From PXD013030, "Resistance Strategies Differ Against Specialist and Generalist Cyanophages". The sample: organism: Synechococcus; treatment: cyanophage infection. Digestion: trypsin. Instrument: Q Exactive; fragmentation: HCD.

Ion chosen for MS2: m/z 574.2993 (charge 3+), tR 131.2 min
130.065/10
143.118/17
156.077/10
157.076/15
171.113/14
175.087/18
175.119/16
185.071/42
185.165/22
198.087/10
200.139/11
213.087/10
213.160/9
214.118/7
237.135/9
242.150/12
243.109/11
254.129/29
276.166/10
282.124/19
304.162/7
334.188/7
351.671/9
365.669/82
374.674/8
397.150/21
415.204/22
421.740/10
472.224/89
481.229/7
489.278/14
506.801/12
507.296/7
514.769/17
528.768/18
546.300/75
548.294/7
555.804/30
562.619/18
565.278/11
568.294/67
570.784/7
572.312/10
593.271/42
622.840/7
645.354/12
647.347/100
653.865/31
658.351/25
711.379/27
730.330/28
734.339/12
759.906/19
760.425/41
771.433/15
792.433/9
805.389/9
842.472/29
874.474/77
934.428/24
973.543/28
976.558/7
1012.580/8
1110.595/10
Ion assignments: 175.119 (y1 +R), 276.166 (y2 +T), 489.278 (y5 +GGV), 546.300 (y6 +G), 647.347 (y7 +T), 760.425 (y8 +I), 874.474 (y9 +N), 973.543 (y10 +V), 1110.595 (y11 +H), 555.804 (y11(2+)), 653.865 (y13(2+) +PV), 711.379 (y14(2+) +D), 759.906 (y15(2+) +P), 374.674 (b6(2+)), 481.229 (b8(2+) +VN), 645.354 (y13-17(2+)), 282.124 (b2-18), 397.150 (b3-18), 593.271 (b5-18), 730.330 (b6-18), 365.669 (b6-18(2+)), 415.204 (b7-18(2+)), 472.224 (b8-18(2+)), 528.768 (b9-18(2+)), 175.087 (a1), 568.294 (p-18(3+)), 213.087 (int. PD), 214.118 (int. VN), 237.135 (int. VH), 334.188 (int. PVH)
Peptide call: W[Oxidation]PDPVHVNITGGGVTR
Match confidence: 0.90
Modified residues: oxidation on W1; Formula: C76H117N23O23; Calculated monoisotopic mass: 1719.8693 Da; Mass error: +3.9 ppm; Cleavages seen: 12 of 15; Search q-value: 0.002; Observed mass: 1719.876 Da; Residues the ladder does not order: P4-V5, G12-V14